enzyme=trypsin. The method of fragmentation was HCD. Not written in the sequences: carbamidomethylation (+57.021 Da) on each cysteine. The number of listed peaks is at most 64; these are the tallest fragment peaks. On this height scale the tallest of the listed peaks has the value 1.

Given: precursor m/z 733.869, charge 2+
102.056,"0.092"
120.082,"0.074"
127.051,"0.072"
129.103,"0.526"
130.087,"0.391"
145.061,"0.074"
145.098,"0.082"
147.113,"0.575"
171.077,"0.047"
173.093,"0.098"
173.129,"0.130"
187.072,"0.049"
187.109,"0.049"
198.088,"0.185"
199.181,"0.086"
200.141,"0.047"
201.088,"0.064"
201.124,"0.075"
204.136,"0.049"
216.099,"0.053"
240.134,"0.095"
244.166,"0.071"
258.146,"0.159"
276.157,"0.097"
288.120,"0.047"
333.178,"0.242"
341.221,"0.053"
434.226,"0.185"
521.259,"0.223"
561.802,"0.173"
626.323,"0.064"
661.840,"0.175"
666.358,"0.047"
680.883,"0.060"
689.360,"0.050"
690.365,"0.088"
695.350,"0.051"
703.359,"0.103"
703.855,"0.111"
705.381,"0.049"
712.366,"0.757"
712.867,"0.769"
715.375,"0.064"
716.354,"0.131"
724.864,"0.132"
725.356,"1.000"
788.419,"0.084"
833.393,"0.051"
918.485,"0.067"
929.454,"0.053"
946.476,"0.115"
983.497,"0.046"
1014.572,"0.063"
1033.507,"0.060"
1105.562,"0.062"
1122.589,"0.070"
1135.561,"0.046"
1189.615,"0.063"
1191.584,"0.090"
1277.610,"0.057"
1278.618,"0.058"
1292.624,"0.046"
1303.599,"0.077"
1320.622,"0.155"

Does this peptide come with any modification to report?
Yes, report carbamylation on the N-terminus.

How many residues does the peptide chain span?
Residues: 13.

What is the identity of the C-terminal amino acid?
Lysine, i.e. K.

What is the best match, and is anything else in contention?
(+43.01)-TAENFRALSTGEK (high)

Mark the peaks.
102.06	imm(E)
120.08	imm(F)
129.10	y1-H2O
130.09	y1-NH3
145.06	b1
147.11	y1
173.09	AE-CO internal
173.13	LS-CO internal
187.07	GE internal
198.09	b2-H2O
201.09	AE internal
201.12	LS internal
216.10	b2
258.15	y2-H2O
276.16	y2
288.12	TGE internal
333.18	y3
434.23	y4
521.26	y5
561.80	y10++
626.32	y11++
661.84	y12++
705.38	y7
724.86	precursor-H2O++
725.36	precursor-NH3++
833.39	b7
918.49	a8
929.45	b8-NH3
946.48	b8
1033.51	b9
1105.56	y10-NH3
1122.59	y10
1191.58	b11
1292.62	a12
1303.60	b12-NH3
1320.62	b12